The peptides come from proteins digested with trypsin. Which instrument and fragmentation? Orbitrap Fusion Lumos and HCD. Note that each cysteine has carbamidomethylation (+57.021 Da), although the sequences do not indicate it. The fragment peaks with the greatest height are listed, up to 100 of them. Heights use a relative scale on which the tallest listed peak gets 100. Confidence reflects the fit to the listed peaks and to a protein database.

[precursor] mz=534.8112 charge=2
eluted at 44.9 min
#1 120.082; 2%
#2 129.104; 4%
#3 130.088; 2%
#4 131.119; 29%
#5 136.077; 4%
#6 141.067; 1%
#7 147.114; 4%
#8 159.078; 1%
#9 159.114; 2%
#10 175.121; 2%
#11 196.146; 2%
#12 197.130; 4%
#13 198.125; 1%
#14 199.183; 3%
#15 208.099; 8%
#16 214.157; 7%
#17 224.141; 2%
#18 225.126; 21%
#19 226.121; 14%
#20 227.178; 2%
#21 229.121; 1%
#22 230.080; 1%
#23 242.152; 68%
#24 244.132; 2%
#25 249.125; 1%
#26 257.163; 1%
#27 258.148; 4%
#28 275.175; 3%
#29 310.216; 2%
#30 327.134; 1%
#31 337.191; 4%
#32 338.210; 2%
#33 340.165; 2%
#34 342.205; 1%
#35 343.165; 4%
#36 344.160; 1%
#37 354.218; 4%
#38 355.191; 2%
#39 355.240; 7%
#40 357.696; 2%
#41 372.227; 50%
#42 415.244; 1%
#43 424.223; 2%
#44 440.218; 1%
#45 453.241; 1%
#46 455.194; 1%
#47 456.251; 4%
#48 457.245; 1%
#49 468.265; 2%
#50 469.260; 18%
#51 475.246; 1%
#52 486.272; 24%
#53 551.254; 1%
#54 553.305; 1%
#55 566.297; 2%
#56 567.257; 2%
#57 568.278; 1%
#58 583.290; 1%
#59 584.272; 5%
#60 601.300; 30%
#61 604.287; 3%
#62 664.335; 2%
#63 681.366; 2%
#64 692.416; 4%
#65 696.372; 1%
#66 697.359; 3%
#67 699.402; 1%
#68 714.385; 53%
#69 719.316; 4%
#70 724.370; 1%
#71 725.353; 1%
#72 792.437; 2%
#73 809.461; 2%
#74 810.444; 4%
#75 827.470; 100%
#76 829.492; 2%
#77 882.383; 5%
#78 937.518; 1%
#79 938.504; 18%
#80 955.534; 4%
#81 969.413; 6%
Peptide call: LQIIDNPQK (very high, 99%)
Mass error: +9.7 ppm
Share of listed intensity explained: 80%
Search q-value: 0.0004
Observed mass: 1067.608 Da
Residues whose order the peaks leave open: none
Peaks accounted for:
129.10: y1-H2O
130.09: y1-NH3
147.11: y1
198.13: internal PQ-CO
199.18: internal II-CO
214.16: a2
224.14: b2-H2O
225.13: b2-NH3
226.12: internal PQ
227.18: internal II
229.12: internal ID
230.08: internal DN
242.15: b2
257.16: y2-H2O
258.15: y2-NH3
275.18: y2
327.13: internal DNP
338.21: b3-NH3
340.17: internal NPQ
342.21: internal IID
343.17: internal IDN
354.22: y3-H2O
355.24: b3
357.70: y6^2
372.23: y3
440.22: internal IDNP
455.19: internal DNPQ
456.25: internal IIDN
469.26: y8-H2O^2
486.27: y4
583.29: y5-H2O
584.27: y5-NH3
601.30: y5
696.37: y6-H2O
697.36: y6-NH3
714.39: y6
809.46: y7-H2O
810.44: y7-NH3
827.47: y7
937.52: y8-H2O
938.50: y8-NH3
955.53: y8
Likely co-fragmented peptide: VSYDEWNR (2+), giving y1 175.12, y3 475.25, y4 604.29, y5 719.32, y6 882.38, y7 969.41